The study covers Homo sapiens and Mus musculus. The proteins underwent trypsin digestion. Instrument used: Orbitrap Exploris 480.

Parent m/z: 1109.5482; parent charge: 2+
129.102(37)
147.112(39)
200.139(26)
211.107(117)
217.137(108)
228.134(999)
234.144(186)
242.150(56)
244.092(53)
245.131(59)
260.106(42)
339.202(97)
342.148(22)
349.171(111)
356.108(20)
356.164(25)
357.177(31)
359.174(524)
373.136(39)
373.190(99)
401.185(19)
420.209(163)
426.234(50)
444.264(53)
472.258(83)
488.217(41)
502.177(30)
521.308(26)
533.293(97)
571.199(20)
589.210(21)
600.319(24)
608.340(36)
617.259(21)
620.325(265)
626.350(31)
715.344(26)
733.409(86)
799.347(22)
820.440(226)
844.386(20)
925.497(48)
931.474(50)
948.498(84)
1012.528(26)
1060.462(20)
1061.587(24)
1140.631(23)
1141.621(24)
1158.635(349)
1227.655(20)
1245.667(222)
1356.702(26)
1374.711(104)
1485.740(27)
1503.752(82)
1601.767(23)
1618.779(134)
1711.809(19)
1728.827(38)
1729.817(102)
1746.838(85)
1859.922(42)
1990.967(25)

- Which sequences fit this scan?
  VQMIQDEESPLQSLSLADSK [high]

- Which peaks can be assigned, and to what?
    228.134 b2+
  359.174 b3+
  1158.635 y11+
  620.325 y6+
  820.440 y8+
  1245.667 y12+
  234.144 y2+
  420.209 y4+
  1618.779 y15+
  211.107 b2-NH3+
  349.171 y3+
  217.137 int MI-CO
  1374.711 y13+
  1729.817 y16-NH3+
  373.190 int QMI
  339.202 int PLQ
  533.293 y5+
  733.409 y7+
  1746.838 y16+
  948.498 y9+
  472.258 b4+
  1503.752 y14+
  245.131 int MI
  242.150 int IQ
  444.264 a4+
  244.092 int QD
  931.474 y9-NH3+
  426.234 int SPLQ
  1859.922 y17+
  260.106 int QM
  488.217 int MIQD
  147.112 y1+
  373.136 int QDE
  1728.827 y16-H2O+
  129.102 y1-H2O+
  626.350 int PLQSLS
  357.177 int IQD
  502.177 int QDEE
  1485.740 y14-H2O+
  715.344 b6+
  200.139 a2+
  1356.702 y13-H2O+
  1990.967 y18+
  1061.587 y10+
  600.319 b5+
  1140.631 y11-H2O+
  1601.767 y15-NH3+
  342.148 b3-NH3+
  1060.462 b9+
  1227.655 y12-H2O+
  844.386 b7+

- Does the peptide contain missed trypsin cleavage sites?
  No missed cleavages.

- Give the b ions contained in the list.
  b2, b3, b4, b5, b6, b7 and b9.

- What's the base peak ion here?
  Assignment for m/z 228.134: b2+, i.e. the first 2 residues (VQ), charge 1+.